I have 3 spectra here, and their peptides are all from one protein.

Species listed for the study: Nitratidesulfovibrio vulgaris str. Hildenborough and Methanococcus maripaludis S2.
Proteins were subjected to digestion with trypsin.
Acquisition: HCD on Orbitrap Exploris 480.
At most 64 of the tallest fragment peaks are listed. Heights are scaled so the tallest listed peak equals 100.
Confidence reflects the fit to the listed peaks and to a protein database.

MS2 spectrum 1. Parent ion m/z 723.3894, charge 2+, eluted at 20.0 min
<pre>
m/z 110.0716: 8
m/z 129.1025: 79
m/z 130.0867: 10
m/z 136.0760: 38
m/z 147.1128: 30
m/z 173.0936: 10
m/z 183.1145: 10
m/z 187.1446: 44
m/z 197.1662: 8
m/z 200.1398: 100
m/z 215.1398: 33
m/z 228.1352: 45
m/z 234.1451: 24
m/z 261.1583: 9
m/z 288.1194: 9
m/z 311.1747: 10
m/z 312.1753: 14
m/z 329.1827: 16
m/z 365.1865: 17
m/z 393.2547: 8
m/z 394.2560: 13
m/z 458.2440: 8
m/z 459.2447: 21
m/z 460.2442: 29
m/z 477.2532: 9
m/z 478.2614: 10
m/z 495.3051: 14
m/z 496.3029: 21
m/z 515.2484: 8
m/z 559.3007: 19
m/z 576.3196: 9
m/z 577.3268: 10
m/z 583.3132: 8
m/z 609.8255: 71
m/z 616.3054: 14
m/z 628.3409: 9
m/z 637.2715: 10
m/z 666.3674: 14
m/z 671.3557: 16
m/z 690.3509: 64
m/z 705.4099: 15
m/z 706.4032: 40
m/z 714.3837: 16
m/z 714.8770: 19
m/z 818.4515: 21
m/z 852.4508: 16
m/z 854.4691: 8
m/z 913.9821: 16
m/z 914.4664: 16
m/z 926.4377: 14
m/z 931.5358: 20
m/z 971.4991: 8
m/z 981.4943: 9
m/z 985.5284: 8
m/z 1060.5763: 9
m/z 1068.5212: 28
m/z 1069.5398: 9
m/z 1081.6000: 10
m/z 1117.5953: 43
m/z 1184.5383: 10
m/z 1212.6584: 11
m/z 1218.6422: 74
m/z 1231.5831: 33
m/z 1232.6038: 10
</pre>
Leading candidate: NITGELKPEVMSK (confident)
Peak assignments: 200.1398: a2 | 129.1025: y1-H2O | 1218.6422: y11 | 609.8255: y11++ | 690.3509: y6 | 228.1352: b2 | 187.1446: internal IT-CO | 1117.5953: y10 | 215.1398: internal IT | 147.1128: y1 | 234.1451: y2 | 818.4515: y7 | 931.5358: y8 | 714.8770: precursor-NH3++ | 559.3007: y10++ | 365.1865: y3 | 714.3837: precursor-H2O++ | 329.1827: b3 | 666.3674: y12++ | 1081.6000: b10 | 311.1747: b3-H2O | 130.0867: y1-NH3 | 1060.5763: y9 | 288.1194: internal TGE | 515.2484: b5

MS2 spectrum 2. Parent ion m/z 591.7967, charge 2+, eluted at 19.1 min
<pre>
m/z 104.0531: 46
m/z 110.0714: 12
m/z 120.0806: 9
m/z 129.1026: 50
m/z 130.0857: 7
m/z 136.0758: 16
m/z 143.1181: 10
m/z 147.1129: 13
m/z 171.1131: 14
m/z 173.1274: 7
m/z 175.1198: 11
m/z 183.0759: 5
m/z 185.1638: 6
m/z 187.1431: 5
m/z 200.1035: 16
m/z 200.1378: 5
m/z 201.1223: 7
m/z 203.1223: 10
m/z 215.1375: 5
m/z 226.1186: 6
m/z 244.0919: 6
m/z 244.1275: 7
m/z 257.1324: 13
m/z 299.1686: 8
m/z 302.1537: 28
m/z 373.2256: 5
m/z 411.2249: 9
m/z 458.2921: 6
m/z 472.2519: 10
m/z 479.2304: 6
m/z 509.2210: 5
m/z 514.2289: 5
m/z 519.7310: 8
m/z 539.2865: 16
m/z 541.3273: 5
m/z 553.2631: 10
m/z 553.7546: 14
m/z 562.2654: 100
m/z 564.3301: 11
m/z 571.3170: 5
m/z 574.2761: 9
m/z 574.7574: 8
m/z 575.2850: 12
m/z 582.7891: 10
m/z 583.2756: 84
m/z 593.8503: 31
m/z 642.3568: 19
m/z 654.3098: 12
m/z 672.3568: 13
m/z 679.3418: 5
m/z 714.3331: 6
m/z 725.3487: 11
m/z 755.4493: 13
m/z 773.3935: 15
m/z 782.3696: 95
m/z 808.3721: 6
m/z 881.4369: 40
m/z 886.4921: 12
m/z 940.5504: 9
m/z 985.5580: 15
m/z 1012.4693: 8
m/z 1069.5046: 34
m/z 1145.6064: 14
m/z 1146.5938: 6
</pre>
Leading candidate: IGMVGADGATYK (confident)
Peak assignments: 782.3696: y8 | 129.1026: y1-H2O | 104.0531: M immonium | 881.4369: y9 | 1069.5046: y11 | 302.1537: b3 | 539.2865: y5 | 136.0758: Y immonium | 171.1131: b2 | 147.1129: y1 | 654.3098: y6 | 725.3487: y7 | 143.1181: a2 | 582.7891: precursor-H2O++ | 411.2249: y3 | 1012.4693: y10 | 130.0857: y1-NH3 | 244.0919: internal GAD

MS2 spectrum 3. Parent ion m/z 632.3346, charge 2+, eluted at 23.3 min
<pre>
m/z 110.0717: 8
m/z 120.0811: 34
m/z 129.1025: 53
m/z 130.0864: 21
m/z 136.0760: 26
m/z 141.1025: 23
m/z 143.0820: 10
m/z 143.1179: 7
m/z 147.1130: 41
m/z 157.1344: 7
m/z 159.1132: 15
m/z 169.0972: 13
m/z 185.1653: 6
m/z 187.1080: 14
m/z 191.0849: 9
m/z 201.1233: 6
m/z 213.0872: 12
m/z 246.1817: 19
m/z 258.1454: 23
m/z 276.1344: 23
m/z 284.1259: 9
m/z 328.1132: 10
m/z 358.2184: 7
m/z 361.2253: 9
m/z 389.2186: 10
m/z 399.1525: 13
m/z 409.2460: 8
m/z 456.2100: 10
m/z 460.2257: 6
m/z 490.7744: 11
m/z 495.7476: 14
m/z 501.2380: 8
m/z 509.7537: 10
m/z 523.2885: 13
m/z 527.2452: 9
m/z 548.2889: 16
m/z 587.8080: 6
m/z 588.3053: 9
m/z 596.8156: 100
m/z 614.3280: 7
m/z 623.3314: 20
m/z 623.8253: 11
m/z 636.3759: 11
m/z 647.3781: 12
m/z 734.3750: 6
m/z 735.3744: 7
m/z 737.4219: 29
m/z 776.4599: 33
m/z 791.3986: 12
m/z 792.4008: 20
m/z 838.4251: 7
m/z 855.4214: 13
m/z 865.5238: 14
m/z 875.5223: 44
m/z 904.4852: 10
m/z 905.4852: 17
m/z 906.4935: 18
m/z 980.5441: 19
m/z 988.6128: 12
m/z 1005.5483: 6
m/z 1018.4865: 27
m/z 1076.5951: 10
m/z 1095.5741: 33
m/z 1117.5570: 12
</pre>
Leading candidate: APDDKTINYVK (confident)
Peak assignments: 596.8156: y10++ | 129.1025: y1-H2O | 147.1130: y1 | 1095.5741: y9 | 737.4219: y6 | 1018.4865: b9 | 136.0760: Y immonium | 141.1025: a2 | 130.0864: y1-NH3 | 623.3314: precursor-H2O++ | 246.1817: y2 | 980.5441: y8 | 548.2889: y9++ | 865.5238: y7 | 855.4214: b8 | 399.1525: b4 | 169.0972: b2 | 523.2885: y4 | 213.0872: internal PD | 1117.5570: b10 | 623.8253: precursor-NH3++ | 636.3759: y5 | 490.7744: y8++ | 328.1132: internal PDD | 456.2100: internal PDDK | 588.3053: y10-NH3++ | 284.1259: b3 | 527.2452: b5 | 409.2460: y3 | 501.2380: b9-NH3++ | 587.8080: y10-H2O++

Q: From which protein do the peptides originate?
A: 3-isopropylmalate dehydratase large subunit (leuC, Q6LY44, Methanococcus maripaludis).

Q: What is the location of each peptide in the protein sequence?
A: NITGELKPEVMSK (163-175), IGMVGADGATYK (182-193), APDDKTINYVK (228-238).

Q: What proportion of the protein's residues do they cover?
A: 36 of its 424 residues (8%).